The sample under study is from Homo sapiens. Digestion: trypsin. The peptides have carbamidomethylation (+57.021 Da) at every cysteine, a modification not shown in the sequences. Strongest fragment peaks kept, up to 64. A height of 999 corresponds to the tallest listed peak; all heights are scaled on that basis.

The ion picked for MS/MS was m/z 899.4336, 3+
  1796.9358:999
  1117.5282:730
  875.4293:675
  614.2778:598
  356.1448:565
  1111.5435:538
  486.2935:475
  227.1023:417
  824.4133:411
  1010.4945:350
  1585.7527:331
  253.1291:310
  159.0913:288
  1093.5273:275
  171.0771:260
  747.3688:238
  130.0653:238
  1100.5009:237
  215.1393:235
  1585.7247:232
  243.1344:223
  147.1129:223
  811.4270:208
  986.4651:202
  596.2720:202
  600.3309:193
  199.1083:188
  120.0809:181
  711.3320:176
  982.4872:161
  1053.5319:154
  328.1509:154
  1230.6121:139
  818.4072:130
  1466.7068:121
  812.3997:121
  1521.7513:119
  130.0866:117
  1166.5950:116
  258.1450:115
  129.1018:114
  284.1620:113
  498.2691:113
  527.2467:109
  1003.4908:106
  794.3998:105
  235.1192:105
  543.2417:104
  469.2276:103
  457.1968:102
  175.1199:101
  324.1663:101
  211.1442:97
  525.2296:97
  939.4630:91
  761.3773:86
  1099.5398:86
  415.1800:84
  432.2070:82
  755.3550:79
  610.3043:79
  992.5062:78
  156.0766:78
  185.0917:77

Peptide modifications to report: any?
Yes, the following: oxidation on M19.

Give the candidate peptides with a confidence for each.
SPETQAPLWTPEEINQGAM[+15.9949]NPLEK
Reliability: 99%
Runners-up: none

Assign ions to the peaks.
1117.5282 = y_10+, 875.4293 = y_8+, 614.2778 = b_6+, 356.1448 = internal PEE, 1111.5435 = b_10+, 486.2935 = y_4+, 227.1023 = internal PE, 824.4133 = b_8+, 1010.4945 = b_9+, 1585.7527 = y_14+, 159.0913 = imm(W), 1093.5273 = b_10-H2O+, 747.3688 = y_6+, 1100.5009 = y_10-NH3+, 215.1393 = internal EI-CO, 243.1344 = internal EI, 147.1129 = y_1+, 811.4270 = y_8-CH4SO+, 986.4651 = y_9-NH3+, 596.2720 = b_6-H2O+, 600.3309 = y_5+, 199.1083 = internal TP, 711.3320 = b_7+, 1053.5319 = y_10-CH4SO+, 328.1509 = internal PET, 1230.6121 = y_11+, 818.4072 = y_7+, 1521.7513 = y_14-CH4SO+, 130.0866 = y_1-NH3+, 258.1450 = y_2-H2O+, 129.1018 = y_1-H2O+, 498.2691 = internal PLWT, 527.2467 = internal PETQA, 1003.4908 = y_9+, 543.2417 = b_5+, 469.2276 = internal PEEI, 211.1442 = internal PL, 525.2296 = b_5-H2O+, 415.1800 = b_4+, 185.0917 = b_2+

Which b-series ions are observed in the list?
b2, b4, b5, b6, b7, b8, b9 and b10.

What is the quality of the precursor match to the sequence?
The computed m/z is 899.4339; the error is therefore -0.4 ppm.

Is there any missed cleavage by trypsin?
Zero missed sites.

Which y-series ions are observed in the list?
y1, y4, y5, y6, y7, y8, y9, y10, y11 and y14.